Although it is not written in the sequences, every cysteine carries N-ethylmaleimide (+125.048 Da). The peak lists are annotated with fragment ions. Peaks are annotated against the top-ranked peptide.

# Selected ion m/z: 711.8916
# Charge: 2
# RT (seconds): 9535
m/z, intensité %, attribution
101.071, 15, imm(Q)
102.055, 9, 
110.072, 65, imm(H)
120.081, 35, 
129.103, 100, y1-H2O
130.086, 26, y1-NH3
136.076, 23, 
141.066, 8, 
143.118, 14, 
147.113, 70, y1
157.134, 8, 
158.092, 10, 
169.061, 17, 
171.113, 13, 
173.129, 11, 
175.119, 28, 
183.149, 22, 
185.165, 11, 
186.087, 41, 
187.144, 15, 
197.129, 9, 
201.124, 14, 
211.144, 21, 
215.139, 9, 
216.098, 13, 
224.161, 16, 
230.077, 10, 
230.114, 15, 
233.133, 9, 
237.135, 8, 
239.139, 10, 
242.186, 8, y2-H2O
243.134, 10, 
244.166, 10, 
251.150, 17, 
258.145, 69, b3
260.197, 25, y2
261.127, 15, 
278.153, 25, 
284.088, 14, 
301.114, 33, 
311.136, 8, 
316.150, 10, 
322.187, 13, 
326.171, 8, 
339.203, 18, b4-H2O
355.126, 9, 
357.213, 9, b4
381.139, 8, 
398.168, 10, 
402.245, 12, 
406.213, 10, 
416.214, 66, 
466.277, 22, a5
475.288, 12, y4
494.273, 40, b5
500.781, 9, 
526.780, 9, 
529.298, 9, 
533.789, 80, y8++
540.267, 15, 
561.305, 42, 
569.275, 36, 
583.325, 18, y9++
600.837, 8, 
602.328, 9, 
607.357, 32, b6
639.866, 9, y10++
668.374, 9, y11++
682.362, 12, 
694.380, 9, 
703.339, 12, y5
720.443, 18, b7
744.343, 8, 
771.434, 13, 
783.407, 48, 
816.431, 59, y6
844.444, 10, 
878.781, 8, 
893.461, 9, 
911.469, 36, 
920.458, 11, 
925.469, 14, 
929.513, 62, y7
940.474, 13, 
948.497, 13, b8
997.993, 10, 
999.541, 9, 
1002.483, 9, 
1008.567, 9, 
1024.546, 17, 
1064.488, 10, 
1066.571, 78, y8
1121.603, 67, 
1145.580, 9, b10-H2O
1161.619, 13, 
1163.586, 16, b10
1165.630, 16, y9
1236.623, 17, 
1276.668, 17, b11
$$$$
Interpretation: SGLVHLLCSQIK
How sure: firm
PTMs: only the fixed ones
Chemical formula: C63H107N17O18S
Calculated mass: 1421.7701 Da
Intensity explained: 44%
From protein: Secretory 24CD, isoform C (Sec24CD, M9PC99)
Taxon: Drosophila melanogaster
Order not fixed by the main ion series: S9-Q10

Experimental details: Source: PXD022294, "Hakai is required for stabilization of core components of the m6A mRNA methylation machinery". The sample was taken from Drosophila melanogaster. Experimental condition: strain: S2R+; material: cells; genotype: control knockdown (lacZ dsRNA). The digesting enzyme was trypsin. Spectra were recorded on Q Exactive Plus using HCD fragmentation.